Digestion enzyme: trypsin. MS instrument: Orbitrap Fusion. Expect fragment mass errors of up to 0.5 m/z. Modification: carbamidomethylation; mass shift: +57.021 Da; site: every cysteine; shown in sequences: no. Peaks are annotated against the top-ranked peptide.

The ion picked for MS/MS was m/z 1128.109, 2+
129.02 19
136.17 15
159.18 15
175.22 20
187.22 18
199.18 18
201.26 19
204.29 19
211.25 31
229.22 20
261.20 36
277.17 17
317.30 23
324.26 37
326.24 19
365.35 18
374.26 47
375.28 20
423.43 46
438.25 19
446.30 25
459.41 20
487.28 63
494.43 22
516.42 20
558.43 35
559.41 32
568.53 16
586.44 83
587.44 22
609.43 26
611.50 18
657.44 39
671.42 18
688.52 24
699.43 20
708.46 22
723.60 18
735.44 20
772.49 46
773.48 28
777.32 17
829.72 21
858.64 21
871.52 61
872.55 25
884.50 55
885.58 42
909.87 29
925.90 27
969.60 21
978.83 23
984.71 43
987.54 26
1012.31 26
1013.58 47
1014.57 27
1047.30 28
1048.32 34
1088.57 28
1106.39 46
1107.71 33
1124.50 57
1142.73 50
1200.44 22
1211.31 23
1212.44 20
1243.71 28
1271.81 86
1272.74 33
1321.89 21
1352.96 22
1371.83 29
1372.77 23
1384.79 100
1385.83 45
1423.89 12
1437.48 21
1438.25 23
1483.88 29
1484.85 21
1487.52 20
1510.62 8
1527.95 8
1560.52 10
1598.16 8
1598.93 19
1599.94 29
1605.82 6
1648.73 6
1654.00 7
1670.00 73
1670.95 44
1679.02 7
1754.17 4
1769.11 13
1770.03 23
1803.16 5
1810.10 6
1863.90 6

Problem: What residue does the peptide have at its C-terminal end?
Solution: K, that is, lysine.

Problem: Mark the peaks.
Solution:
  317.30 y3 +GIK
  446.30 y4 +E
  559.41 y5 +I
  688.52 y6 +E
  884.50 y8 +PV
  1013.58 y9 +E
  1142.73 y10 +E
  1271.81 y11 +E
  1384.79 y12 +I
  1483.88 y13 +V
  1598.93 y14 +D
  1670.00 y15 +A
  1769.11 y16 +V
  261.20 b2 +YP
  374.26 b3 +L
  487.28 b4 +L
  586.44 b5 +V
  657.44 b6 +A
  772.49 b7 +D
  871.52 b8 +V
  984.71 b9 +I
  1371.83 b12 +EEE
  1810.10 b16
  671.42 y6-17
  568.53 b5-18
  1679.02 b15-18
  459.41 a4
  558.43 a5
  587.44 b5 iso1
  773.48 b7 iso1
  872.55 b8 iso1
  1014.57 y9 iso1
  1272.74 y11 iso1
  1372.77 b12 iso1
  1385.83 y12 iso1
  1484.85 y13 iso1
  1670.95 y15 iso1

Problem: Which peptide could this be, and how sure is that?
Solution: YPLLVADVIEEEPVEIEGIK
Certainty: almost certain, 99%